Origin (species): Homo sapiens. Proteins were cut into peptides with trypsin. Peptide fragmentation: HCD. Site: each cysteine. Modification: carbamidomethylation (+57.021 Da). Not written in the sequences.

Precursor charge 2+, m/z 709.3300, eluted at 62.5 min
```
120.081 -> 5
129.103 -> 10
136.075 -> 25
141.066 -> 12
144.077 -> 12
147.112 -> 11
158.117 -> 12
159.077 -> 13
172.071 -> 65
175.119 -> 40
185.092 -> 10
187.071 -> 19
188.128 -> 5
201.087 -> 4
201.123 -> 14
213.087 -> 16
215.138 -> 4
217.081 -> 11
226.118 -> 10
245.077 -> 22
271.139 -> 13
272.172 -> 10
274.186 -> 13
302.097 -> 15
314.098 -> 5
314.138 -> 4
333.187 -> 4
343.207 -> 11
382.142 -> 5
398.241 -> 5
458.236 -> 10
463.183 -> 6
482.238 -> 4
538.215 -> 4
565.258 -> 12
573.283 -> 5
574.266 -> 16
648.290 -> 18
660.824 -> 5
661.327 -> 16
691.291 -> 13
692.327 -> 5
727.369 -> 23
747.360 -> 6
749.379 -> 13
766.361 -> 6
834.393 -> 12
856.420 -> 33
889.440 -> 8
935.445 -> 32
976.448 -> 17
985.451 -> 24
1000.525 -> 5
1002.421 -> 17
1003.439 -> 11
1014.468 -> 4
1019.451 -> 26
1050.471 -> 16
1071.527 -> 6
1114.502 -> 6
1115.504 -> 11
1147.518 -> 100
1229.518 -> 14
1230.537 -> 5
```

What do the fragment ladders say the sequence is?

The 2+ precursor at m/z 709.3300 corresponds to a neutral mass of 1416.645 Da.

y series read C-terminus first; origin at water plus a proton (19.018):
y1 175.119: +156.101 = R
y 648.290: +473.171 = residues left unassigned
y 747.360: +99.070 = V
y 834.393: +87.033 = S
y 935.445: +101.052 = T
y 1050.471: +115.026 = D
y 1147.518: +97.047 = P
From the final y ion to the whole peptide (MH+): 270.13 = perhaps N + R (order unknown)

b series (read from the N-terminus; start 1.007, a proton):
b 172.071: +171.064 = perhaps G + N (order unknown)
b 271.139: +99.068 = V

These steps get as far as [171.064]VPDTSV[473.171]R, leaving the gaps open.

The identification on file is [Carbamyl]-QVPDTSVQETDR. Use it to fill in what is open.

[Carbamyl]-Q accounts for the 171.064 gap (calc. 171.064).
QETD accounts for the 473.171 gap (calc. 473.176).
Peptide mass: 1416.648 Da (calculated).

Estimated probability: 99%
Peak assignments:
- a1, 144.08
- b1, 172.07
- y1, 175.12
- b2, 271.14
- y10-18^2, 565.26
- y10^2, 574.27
- y5, 648.29
- y6, 747.36
- y7, 834.39
- y8, 935.45
- y9, 1050.47
- y10, 1147.52